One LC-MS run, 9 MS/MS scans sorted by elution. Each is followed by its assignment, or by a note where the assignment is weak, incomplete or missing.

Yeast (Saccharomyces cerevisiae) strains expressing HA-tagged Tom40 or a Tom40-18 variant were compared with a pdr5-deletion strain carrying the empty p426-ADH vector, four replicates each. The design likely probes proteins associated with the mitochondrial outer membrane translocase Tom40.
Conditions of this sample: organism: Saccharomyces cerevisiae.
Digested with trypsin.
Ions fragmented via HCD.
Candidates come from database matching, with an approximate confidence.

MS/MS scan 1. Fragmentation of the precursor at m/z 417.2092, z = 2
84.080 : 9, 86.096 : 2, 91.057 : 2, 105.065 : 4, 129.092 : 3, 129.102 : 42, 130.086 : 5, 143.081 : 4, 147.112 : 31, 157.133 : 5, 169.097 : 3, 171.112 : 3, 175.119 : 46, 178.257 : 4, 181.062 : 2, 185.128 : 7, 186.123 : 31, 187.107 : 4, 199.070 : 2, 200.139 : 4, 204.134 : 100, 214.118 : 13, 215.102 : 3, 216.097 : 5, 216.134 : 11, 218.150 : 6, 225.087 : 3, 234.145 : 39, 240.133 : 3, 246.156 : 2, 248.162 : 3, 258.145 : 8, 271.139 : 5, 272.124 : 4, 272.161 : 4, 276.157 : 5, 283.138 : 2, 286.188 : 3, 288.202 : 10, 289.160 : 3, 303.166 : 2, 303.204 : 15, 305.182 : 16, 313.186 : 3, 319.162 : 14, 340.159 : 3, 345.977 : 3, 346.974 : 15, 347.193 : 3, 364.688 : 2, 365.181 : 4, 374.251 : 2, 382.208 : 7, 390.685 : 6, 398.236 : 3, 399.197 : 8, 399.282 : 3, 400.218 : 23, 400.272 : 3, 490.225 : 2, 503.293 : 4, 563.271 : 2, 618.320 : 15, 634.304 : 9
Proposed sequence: SQDEARK - 60%
Precursor neutral mass: 832.404 Da
Peak labels: y_1-H2O 129.102, y_1 147.112, y_5 618.320, imm(K-NH3) 84.080, b_2 216.097, y_1-NH3 130.086, y_6-NH3 2+ 365.181, y_4 503.293, y_2-NH3 286.188, y_6-H2O 2+ 364.688, y_3 374.251, b_2-NH3 199.070

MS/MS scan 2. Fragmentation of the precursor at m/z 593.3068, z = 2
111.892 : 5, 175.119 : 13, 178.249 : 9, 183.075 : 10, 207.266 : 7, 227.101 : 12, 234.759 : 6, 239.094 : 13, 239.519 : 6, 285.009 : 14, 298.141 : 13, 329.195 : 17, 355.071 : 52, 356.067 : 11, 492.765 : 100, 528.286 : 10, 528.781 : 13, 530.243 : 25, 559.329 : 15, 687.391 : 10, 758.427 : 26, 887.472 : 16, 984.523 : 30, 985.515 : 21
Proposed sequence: unidentified
Precursor neutral mass: 1184.599 Da

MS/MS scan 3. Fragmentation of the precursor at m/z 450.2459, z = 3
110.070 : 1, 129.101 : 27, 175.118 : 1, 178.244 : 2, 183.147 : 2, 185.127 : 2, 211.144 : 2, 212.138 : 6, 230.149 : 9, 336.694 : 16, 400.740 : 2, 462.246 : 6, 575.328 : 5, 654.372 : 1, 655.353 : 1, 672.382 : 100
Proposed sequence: none found
Precursor neutral mass: 1347.716 Da

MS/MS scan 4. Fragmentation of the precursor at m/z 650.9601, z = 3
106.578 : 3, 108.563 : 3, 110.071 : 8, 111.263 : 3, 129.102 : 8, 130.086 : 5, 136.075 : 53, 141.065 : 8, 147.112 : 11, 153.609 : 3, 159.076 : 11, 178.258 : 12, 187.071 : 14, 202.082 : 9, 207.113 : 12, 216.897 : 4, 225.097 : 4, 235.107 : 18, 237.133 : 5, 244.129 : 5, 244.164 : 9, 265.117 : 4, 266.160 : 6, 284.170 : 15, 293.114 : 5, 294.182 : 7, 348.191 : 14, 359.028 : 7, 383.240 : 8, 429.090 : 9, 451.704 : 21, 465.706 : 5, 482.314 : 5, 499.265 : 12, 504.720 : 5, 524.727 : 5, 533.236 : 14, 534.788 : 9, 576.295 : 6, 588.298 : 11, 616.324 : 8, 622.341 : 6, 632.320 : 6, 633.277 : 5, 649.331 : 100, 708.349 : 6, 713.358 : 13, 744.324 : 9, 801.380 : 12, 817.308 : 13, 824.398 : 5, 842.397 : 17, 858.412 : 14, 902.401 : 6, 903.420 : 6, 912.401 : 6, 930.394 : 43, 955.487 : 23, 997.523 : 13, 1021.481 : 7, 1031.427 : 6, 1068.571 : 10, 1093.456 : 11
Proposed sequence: none found
Precursor neutral mass: 1949.858 Da
Some peaks fit a peptide that may have been co-isolated: AYIIEHSINDK (2+, m/z 651.84): y_1 147.112, b_2 235.107, b_3 348.191, y_5 576.295, y_6 713.358, y_7 842.397, y_8 955.487, y_9 1068.571

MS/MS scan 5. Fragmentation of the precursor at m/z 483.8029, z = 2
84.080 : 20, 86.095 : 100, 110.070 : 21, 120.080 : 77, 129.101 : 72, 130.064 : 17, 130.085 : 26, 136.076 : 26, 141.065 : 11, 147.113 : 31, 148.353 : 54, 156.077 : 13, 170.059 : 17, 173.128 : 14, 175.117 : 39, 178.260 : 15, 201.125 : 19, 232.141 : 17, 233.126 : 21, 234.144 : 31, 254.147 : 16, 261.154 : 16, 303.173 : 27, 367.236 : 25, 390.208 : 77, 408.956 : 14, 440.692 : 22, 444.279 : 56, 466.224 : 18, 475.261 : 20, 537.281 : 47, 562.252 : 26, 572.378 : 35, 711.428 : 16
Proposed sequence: none found
Precursor neutral mass: 965.591 Da

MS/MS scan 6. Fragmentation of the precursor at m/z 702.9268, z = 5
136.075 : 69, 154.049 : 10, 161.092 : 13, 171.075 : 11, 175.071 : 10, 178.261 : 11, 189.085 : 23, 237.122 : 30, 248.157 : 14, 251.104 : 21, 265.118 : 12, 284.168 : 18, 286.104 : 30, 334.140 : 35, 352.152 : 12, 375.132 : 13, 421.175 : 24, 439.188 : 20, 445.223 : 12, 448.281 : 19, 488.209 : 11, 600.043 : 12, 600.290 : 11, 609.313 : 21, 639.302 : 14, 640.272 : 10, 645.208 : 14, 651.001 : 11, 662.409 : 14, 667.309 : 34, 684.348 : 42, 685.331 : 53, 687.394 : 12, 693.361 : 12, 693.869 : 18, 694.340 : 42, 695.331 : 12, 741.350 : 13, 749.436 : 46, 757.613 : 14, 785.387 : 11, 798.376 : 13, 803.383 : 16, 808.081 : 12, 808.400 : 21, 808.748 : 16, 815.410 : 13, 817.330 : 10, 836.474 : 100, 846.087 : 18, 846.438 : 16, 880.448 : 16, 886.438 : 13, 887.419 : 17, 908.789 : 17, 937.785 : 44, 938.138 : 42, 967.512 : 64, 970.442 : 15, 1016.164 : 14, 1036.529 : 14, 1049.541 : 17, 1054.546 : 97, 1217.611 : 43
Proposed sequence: unidentified
Precursor neutral mass: 3509.598 Da

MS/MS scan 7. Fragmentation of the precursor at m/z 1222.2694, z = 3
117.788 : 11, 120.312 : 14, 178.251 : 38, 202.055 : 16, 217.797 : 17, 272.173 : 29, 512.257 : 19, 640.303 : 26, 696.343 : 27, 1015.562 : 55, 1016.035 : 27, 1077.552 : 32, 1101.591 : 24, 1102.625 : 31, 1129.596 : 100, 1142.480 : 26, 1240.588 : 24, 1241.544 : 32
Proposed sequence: unassigned
Precursor neutral mass: 3663.786 Da

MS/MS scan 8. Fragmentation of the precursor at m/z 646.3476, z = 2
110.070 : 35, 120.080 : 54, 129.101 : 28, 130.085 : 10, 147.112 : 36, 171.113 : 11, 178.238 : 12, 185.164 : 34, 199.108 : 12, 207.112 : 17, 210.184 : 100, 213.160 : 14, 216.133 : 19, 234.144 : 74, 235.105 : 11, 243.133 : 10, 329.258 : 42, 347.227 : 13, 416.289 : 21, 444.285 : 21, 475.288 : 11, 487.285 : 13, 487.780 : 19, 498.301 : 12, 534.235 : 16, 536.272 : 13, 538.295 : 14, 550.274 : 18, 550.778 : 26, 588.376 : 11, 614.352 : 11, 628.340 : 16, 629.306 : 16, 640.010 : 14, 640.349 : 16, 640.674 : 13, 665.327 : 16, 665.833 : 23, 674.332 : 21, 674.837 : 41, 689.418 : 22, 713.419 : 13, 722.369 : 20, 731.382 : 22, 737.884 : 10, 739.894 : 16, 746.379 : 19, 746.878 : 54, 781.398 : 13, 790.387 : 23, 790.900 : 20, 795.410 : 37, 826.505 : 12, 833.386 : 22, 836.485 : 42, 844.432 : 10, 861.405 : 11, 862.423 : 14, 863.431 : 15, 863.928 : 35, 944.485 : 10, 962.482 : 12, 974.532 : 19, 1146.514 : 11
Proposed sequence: unassigned
Precursor neutral mass: 1290.681 Da

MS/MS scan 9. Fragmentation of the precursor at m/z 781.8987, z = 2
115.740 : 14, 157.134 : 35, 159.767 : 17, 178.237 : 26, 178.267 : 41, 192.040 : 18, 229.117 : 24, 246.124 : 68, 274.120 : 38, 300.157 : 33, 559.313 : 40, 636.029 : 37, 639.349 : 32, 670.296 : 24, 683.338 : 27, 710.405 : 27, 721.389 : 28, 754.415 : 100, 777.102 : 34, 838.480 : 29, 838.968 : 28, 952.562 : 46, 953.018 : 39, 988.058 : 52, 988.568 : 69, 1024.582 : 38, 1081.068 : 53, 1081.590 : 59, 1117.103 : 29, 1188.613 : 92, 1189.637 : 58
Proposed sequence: none found
Precursor neutral mass: 1561.783 Da